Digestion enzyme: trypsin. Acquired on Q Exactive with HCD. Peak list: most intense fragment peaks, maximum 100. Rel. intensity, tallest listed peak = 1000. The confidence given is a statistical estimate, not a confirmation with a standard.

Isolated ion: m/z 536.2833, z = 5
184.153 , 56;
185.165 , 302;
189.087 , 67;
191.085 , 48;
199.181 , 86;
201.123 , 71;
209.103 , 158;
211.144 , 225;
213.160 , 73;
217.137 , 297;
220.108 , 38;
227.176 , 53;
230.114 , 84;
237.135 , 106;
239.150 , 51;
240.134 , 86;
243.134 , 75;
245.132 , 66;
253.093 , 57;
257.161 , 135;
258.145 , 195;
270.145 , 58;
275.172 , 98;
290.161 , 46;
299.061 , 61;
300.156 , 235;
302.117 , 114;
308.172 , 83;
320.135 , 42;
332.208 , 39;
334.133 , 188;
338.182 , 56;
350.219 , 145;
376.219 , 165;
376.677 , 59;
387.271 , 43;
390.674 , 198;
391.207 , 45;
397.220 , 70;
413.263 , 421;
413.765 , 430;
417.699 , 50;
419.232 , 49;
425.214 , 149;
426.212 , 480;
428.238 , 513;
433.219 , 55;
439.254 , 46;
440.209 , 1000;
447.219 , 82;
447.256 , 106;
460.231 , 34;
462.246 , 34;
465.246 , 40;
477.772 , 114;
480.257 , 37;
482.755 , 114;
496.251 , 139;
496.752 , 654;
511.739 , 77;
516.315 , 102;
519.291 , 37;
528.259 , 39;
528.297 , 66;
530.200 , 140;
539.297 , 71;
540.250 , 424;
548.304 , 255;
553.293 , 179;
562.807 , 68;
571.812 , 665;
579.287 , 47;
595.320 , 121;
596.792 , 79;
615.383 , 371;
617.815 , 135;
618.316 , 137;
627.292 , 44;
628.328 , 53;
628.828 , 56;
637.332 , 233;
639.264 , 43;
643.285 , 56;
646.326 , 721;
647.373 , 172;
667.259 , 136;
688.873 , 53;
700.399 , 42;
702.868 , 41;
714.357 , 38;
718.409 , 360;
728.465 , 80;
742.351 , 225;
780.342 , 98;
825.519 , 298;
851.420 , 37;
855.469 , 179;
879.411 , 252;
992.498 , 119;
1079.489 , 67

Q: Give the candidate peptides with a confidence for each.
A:
1) VIHDNYHIIEGLMSTVHAVTATQK, probability 99%

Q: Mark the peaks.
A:
185.17: a2
189.09: internal-ST
199.18: internal-II-CO
201.12: internal-TV
209.10: internal-HA
213.16: b2
227.18: internal-II
230.11: internal-TQ
237.14: internal-VH
243.13: internal-IE
253.09: internal-HD
257.16: y2-H2O
258.15: y2-NH3
275.17: y2
300.16: internal-IEG
308.17: internal-VHA
332.21: b3-H2O
338.18: internal-TVH
350.22: b3
376.22: y3
419.23: y8-H2O++
425.21: internal-STVH
428.24: y8++
440.21: b7++
447.26: y4
465.25: b4
477.77: y9++
496.75: b8++
519.29: y10-H2O++
528.26: internal-NYHI
528.30: y10++
530.20: internal-HDNY
548.30: y5
553.29: b9++
562.81: y11-H2O++
571.81: y11++
579.29: b5
617.82: b10++
618.32: b10++ isotope
628.33: y12-H2O++
628.83: y12-H2O++ isotope
637.33: y12++
646.33: b11++
647.37: y6
700.40: y7-H2O
702.87: b12++
714.36: a6
718.41: y7
742.35: b6
851.42: a7
855.47: y8
879.41: b7
992.50: b8
Looks chimeric with: LMPIVEIVR (2+), giving b2 245.13, y3 387.27, y4 516.32, y5 615.38, y6 728.47, y7 825.52